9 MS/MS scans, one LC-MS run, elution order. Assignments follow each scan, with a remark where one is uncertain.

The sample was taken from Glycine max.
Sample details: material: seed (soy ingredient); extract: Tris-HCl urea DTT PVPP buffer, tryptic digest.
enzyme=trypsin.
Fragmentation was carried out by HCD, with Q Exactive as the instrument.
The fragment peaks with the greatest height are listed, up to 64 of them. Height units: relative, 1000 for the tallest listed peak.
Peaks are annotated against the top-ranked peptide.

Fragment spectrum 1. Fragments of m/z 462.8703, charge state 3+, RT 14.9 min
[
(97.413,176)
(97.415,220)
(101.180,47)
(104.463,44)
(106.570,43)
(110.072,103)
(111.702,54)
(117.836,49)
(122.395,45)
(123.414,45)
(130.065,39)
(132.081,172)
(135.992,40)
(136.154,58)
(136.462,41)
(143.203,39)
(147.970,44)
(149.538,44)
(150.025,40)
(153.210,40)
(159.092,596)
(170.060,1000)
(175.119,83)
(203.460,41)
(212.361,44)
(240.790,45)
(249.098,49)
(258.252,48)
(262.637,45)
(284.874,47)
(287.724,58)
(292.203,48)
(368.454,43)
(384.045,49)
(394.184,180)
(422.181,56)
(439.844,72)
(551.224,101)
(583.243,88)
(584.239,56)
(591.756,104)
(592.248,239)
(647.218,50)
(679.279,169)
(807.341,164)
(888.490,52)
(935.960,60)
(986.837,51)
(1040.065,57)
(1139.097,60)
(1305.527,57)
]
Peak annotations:
159.092 Imm-W
592.248 y9-NH3++
394.184 internal-QQH
679.279 y5+
807.341 y6+
591.756 y9-H2O++
110.072 Imm-H
551.224 y4+
175.119 y1+
422.181 y3+
Best match: WQQHQQESC(cam)R [99%]
Mods: carbamidomethylation on C9
Chemical formula: C56H83N21O19S
Calculated mass: 1385.5895 Da
Backbone bonds with an ion: 5 of 9

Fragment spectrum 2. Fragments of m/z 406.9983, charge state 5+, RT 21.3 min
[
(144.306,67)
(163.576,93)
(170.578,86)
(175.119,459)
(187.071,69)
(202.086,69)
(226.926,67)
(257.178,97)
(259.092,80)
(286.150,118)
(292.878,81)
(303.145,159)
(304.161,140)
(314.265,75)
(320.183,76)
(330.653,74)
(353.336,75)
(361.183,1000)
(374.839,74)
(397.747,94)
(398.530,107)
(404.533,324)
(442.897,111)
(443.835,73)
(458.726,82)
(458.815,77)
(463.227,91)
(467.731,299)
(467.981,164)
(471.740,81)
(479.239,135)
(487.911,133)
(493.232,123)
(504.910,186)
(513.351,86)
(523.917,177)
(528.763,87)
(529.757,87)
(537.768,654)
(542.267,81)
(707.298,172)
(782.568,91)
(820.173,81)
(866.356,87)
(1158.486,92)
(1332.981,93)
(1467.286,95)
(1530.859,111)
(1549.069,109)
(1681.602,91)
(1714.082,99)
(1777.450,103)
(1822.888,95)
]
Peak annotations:
361.183 y3+
537.768 y10++
175.119 y1+
404.533 y11+++
504.910 b12+++
523.917 b13+++
707.298 b5+
303.145 b2-NH3+
304.161 y2+
286.150 y2-H2O+
528.763 y10-H2O++
471.740 y9-H2O++
259.092 internal-EE
187.071 internal-GE
Best match: YREEELHNLRGDGTGER [99%]
Mods: none
Chemical formula: C83H131N29O31
Calculated mass: 2029.9566 Da
Backbone bonds with an ion: 8 of 16

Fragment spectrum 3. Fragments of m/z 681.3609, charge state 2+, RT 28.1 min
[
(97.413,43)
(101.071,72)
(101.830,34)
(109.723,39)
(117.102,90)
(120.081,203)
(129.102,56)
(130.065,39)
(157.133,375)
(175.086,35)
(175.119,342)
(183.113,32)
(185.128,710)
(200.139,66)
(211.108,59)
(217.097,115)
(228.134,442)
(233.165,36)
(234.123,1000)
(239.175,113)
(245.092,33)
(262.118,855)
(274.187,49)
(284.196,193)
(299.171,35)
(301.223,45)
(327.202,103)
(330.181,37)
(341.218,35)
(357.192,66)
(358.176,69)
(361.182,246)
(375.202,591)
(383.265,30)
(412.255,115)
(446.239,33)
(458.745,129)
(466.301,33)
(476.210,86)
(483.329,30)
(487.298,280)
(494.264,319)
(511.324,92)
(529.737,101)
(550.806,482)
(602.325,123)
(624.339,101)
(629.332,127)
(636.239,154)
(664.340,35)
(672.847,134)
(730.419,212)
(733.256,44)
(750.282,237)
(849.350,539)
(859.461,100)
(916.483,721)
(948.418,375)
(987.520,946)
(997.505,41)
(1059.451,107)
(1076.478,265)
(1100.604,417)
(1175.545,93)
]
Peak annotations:
234.123 a2+
987.520 y9+
262.118 b2+
916.483 y8+
375.202 b3+
550.806 y10++
1100.604 y10+
175.119 y1+
494.264 y9++
487.298 y4+
730.419 y6+
120.081 Imm-F
672.847 precursor-NH3++
458.745 y8++
602.325 y5+
624.339 y11++
859.461 y7+
358.176 b3-NH3+
357.192 b3-H2O+
274.187 y2+
245.092 b2-NH3+
446.239 b4+
Best match: NFLAGEKDNVVR [99%]
Mods: none
Chemical formula: C59H96N18O19
Calculated mass: 1360.7099 Da
Backbone bonds with an ion: 10 of 11
Likely also present: ALVQVVNC(cam)NGER, charge 2, m/z 679.84; its peaks: b2+ 185.128, b3+ 284.196, y3+ 361.182, b4+ 412.255, b5+ 511.324

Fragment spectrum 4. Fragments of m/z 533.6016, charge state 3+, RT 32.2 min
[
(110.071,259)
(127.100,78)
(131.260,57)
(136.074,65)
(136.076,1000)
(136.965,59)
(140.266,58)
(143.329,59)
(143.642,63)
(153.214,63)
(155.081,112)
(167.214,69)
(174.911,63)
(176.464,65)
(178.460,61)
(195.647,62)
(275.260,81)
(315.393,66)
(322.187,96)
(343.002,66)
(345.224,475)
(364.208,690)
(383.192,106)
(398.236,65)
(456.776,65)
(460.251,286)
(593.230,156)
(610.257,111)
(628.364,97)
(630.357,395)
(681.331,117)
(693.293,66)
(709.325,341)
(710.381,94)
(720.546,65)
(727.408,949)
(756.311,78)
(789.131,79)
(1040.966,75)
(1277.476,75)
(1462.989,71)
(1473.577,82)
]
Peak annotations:
136.076 Imm-Y
727.408 y7+
364.208 y7++
345.224 y3+
630.357 y6+
709.325 b7+
460.251 y4+
110.071 Imm-H
593.230 b6-NH3+
681.331 a7+
155.081 internal-PG
610.257 b6+
383.192 internal-PGID
710.381 y7-NH3+
Best match: QHDATGVYPGIDIGR [90%]
Mods: none
Chemical formula: C69H107N21O23
Calculated mass: 1597.7849 Da
Backbone bonds with an ion: 6 of 14

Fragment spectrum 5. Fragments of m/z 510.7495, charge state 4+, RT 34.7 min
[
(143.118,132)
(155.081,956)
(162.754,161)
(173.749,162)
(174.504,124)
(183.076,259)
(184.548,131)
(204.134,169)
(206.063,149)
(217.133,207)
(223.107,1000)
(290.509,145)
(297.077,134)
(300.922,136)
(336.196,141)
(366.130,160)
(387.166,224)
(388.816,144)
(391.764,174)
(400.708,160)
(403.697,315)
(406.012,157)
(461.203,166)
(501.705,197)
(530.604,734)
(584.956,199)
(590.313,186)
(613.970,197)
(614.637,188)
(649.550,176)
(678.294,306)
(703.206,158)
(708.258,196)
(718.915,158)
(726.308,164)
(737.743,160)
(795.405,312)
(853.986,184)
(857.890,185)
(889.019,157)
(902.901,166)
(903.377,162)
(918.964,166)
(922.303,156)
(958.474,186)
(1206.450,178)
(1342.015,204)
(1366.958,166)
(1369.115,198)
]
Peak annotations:
530.604 y14+++
403.697 y7++
795.405 y14++
678.294 y6+
183.076 b2-H2O+
584.956 y15+++
613.970 y16+++
204.134 y2+
366.130 internal-SYD
Best match: EASYDEIKNAIKEESEGK [90%]
Mods: none
Chemical formula: C86H138N22O35
Calculated mass: 2038.9695 Da
Backbone bonds with an ion: 6 of 17

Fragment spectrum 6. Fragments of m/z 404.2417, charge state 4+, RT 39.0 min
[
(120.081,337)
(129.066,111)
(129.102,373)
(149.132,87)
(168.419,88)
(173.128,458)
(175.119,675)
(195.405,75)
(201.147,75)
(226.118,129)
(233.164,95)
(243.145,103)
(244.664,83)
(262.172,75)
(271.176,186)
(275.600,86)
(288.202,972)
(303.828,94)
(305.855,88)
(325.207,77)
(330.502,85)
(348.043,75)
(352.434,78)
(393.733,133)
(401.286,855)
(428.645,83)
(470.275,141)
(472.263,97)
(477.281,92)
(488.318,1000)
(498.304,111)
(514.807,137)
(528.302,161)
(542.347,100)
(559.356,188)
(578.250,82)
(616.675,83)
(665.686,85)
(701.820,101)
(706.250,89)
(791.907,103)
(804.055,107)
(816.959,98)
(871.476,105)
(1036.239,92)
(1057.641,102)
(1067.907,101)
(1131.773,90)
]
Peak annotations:
488.318 y4+
288.202 y2+
401.286 y3+
175.119 y1+
120.081 Imm-F
559.356 y5+
271.176 y2-NH3+
528.302 b10++
226.118 b2-NH3+
129.066 internal-AG
243.145 b2+
244.664 y4++
201.147 y3++
Best match: KNKPQFLAGAASLLR [90%]
Mods: none
Chemical formula: C73H124N22O19
Calculated mass: 1612.9413 Da
Backbone bonds with an ion: 6 of 14

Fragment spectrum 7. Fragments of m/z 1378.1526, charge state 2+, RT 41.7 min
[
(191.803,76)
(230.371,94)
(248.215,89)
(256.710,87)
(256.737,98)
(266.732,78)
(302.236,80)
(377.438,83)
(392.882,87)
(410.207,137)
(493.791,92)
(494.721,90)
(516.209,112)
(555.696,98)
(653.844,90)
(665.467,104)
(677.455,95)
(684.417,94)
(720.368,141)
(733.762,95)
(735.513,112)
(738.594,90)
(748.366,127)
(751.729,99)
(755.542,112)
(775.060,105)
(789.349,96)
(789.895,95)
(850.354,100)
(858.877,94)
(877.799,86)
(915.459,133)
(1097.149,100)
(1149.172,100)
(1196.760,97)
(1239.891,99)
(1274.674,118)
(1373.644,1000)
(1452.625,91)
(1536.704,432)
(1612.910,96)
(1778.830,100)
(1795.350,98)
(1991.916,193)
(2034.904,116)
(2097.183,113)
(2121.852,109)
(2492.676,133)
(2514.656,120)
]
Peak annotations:
1373.644 y11+
1536.704 y12+
410.207 b3+
915.459 y7+
748.366 b7-NH3+
1778.830 y14+
Best match: VFYLAGNPDIEYPETMQQQQQQK [60%] / another sequence or form [40%]

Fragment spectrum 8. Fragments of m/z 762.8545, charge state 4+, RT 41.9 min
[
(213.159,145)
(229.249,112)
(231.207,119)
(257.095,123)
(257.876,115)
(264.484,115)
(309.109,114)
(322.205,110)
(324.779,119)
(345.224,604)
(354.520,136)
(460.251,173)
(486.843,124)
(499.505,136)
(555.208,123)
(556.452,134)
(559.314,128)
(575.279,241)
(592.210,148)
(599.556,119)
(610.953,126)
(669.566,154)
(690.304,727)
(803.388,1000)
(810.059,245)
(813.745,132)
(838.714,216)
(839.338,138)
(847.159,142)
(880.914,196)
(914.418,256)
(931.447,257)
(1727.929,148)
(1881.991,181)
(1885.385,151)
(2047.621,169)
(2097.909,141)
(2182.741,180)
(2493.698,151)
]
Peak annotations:
803.388 y7+
690.304 y6+
345.224 y3+
931.447 y8+
914.418 y8-NH3+
575.279 y5+
460.251 y4+
213.159 b2+
Best match: LVFC(cam)PQQAEDNKC(cam)EDIGIQIDDDGIR [90%]
Mods: carbamidomethylation on C4 and carbamidomethylation on C13
Chemical formula: C127H202N36O47S2
Calculated mass: 3047.3965 Da
Backbone bonds with an ion: 7 of 25
Source protein: Kunitz-type trypsin inhibitor KTI1 (KTI1, P25272)
Position in protein: 156-181

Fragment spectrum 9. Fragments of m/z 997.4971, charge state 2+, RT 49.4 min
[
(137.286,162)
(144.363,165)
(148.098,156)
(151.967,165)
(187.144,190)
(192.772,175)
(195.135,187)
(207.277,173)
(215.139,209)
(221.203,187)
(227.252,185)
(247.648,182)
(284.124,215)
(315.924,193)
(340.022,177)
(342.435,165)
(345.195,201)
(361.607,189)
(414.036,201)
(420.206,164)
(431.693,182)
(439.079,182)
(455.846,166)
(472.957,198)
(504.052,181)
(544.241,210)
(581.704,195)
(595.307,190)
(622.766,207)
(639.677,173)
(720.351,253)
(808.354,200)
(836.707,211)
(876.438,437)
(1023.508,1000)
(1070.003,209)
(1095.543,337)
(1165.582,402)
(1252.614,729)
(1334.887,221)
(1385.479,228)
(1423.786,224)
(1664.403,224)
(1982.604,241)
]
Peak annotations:
1023.508 y9+
1252.614 y12+
876.438 y8+
1165.582 y11+
720.351 y6+
284.124 internal-GPE
215.139 b2+
187.144 a2+
Best match: TLMGPELSAAFGVSEDTLR [90%]
Mods: none
Chemical formula: C86H140N22O30S
Calculated mass: 1992.9826 Da
Backbone bonds with an ion: 6 of 18